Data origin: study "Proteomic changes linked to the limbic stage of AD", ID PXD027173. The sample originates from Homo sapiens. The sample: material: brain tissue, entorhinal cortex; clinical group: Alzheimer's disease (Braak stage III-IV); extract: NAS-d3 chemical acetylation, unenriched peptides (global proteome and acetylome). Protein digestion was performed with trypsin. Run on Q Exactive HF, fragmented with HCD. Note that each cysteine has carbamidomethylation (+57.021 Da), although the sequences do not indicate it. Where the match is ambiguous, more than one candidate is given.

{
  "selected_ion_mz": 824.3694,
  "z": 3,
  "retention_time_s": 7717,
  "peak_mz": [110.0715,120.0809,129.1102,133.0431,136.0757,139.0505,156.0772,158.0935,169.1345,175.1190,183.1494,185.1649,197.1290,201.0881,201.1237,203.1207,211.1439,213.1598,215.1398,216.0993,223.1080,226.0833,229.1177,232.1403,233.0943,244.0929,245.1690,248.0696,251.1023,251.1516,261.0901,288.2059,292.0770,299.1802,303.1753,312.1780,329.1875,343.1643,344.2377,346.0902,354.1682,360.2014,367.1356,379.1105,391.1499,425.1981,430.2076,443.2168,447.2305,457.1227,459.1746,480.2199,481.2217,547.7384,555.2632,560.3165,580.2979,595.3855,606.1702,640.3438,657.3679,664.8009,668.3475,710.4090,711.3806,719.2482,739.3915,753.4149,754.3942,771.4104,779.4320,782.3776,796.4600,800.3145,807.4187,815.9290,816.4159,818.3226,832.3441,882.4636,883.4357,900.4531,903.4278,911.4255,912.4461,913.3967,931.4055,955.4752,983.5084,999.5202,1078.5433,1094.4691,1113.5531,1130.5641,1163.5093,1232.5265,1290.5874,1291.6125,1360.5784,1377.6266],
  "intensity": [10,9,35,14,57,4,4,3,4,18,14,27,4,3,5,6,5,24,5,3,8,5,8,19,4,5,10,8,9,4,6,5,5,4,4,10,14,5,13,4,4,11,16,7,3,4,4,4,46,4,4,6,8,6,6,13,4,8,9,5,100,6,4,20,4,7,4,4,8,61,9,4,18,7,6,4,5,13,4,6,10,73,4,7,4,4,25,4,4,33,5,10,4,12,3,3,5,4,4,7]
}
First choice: VLMEDDDLYSCMVENPISQGR
P(correct): 0.99
Alternatives: none in contention
PTMs: only the fixed ones
Chemical formula: C102H163N27O38S3
Precursor error: +2.0 ppm
Taxon: Homo sapiens
Measured neutral mass: 2470.086 Da
Residues whose order the peaks leave open: V1-L2, M3-D7
Marked peaks: y6 at 657.3679; y8 at 900.4531; y7 at 771.4104; imm Y at 136.0757; y4 at 447.2305; y9 at 999.5202; a2 at 185.1649; b8 at 931.4055; b2 at 213.1598; y2 at 232.1403; y1 at 175.1190; int PI-CO at 183.1494; imm C(cam) at 133.0431; y6(2+) at 329.1875; b7 at 818.3226; y5 at 560.3165; y10 at 1130.5641; y3 at 360.2014; b9 at 1094.4691; int YS at 251.1023; int YS-CO at 223.1080; int DL at 229.1177; int SC at 248.0696; b7-H2O at 800.3145; int SCM at 379.1105; y12 at 1377.6266; int ME at 261.0901; int IS at 201.1237; y6-NH3 at 640.3438; y11 at 1290.5874; int PI at 211.1439; int CM at 292.0770; int EN-H2O at 226.0833; int EN at 244.0929; b8-H2O at 913.3967; int DDD at 346.0902; y4-NH3 at 430.2076; int ME-CO at 233.0943; int DDDL at 459.1746; int CMV at 391.1499; int SQ at 216.0993; y1-NH3 at 158.0935